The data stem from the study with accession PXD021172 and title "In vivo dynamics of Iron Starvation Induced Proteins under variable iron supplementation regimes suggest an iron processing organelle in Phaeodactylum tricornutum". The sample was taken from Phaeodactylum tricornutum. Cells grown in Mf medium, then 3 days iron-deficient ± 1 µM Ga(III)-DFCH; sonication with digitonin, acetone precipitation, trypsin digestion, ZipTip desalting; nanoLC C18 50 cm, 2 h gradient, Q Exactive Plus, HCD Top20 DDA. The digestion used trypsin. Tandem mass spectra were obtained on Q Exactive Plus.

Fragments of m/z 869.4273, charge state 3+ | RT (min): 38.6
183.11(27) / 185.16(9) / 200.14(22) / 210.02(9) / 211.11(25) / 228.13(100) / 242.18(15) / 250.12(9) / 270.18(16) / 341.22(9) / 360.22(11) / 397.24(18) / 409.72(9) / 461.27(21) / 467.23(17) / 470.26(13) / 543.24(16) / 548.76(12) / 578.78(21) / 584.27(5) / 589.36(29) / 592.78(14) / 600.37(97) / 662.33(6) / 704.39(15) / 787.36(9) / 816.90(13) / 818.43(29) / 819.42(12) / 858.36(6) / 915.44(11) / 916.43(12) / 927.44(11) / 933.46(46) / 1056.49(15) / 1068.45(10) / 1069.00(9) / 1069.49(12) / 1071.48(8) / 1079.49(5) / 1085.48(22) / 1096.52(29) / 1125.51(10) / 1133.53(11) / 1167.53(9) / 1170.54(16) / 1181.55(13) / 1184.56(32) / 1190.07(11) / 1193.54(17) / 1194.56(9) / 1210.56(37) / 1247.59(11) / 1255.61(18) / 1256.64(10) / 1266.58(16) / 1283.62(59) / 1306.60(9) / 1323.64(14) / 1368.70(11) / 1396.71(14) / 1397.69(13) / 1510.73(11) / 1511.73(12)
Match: LNLEDNDRDVVINYN(deam)NDKTNVK
Confidence in the match: 70%
Alternatives: LNLEDNDRDVVINYNN(deam)DKTNVK - 25%
Positional isomers that this scan does not fully resolve.
Organism: Phaeodactylum tricornutum
Explained peaks (first sequence):
183.11(27) = none / 185.16(9) = none / 200.14(22) = a2 / 210.02(9) = none / 211.11(25) = b2-NH3 / 228.13(100) = b2 / 242.18(15) = none / 250.12(9) = none / 270.18(16) = none / 341.22(9) = b3 / 360.22(11) = y3 / 397.24(18) = none / 409.72(9) = y7^2 / 461.27(21) = y4 / 467.23(17) = y8^2 / 470.26(13) = b4 / 543.24(16) = b9^2 / 548.76(12) = y9^2 / 578.78(21) = none / 584.27(5) = b10-NH3^2 / 589.36(29) = y5 / 592.78(14) = b10^2 / 600.37(97) = none / 662.33(6) = y11^2 / 704.39(15) = y6 / 787.36(9) = none / 816.90(13) = none / 818.43(29) = y7 / 819.42(12) = none / 858.36(6) = none / 915.44(11) = y8-H2O / 916.43(12) = y8-NH3 / 927.44(11) = none / 933.46(46) = y8 / 1056.49(15) = none / 1068.45(10) = b9-NH3 / 1069.00(9) = y18^2 / 1069.49(12) = none / 1071.48(8) = none / 1079.49(5) = y9-NH3 / 1085.48(22) = b9 / 1096.52(29) = y9 / 1125.51(10) = none / 1133.53(11) = y19^2 / 1167.53(9) = b10-NH3 / 1170.54(16) = none / 1181.55(13) = y20-NH3^2 / 1184.56(32) = b10 / 1190.07(11) = y20^2 / 1193.54(17) = y10-NH3 / 1194.56(9) = none / 1210.56(37) = y10 / 1247.59(11) = none / 1255.61(18) = none / 1256.64(10) = none / 1266.58(16) = b11-NH3 / 1283.62(59) = b11 / 1306.60(9) = none / 1323.64(14) = y11 / 1368.70(11) = a12 / 1396.71(14) = b12 / 1397.69(13) = none / 1510.73(11) = b13 / 1511.73(12) = b13 iso1